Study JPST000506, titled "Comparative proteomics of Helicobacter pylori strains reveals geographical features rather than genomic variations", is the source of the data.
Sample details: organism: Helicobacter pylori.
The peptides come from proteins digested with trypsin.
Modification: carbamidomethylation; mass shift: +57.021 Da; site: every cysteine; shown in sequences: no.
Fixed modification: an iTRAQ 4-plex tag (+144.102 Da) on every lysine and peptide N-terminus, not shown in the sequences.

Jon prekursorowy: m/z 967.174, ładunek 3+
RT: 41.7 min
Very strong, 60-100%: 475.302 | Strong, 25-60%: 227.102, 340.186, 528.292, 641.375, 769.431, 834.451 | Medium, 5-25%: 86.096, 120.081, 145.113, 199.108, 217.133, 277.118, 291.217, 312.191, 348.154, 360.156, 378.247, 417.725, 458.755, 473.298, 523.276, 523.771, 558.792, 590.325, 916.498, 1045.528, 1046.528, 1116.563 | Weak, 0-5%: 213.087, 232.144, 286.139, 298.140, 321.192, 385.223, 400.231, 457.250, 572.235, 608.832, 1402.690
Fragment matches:
86.096 → imm. L/I
120.081 → imm. F
199.108 → PE-CO internal
213.087 → PD internal
227.102 → PE internal
232.144 → b_1
277.118 → FE internal
286.139 → AVD internal
291.217 → y_1
298.140 → APE internal
340.186 → PEI internal
348.154 → FEA internal
360.156 → DPF internal
378.247 → y_2
400.231 → b_3
417.725 → y_6^2
457.250 → b_4
475.302 → y_3
523.771 → y_8^2
528.292 → b_5
572.235 → PDPFD internal
590.325 → y_4
641.375 → b_6
769.431 → b_7
834.451 → y_6
916.498 → b_8
1045.528 → b_9
1046.528 → y_8
1116.563 → b_10
Hits:
1. SPAGAIQFEAVDAPEIIPDPFDPSK - 99%
Modified residues: only the fixed ones | Molecular formula: C127[13C]6H203N29[15N]2O41 | Bond coverage: 15 of 24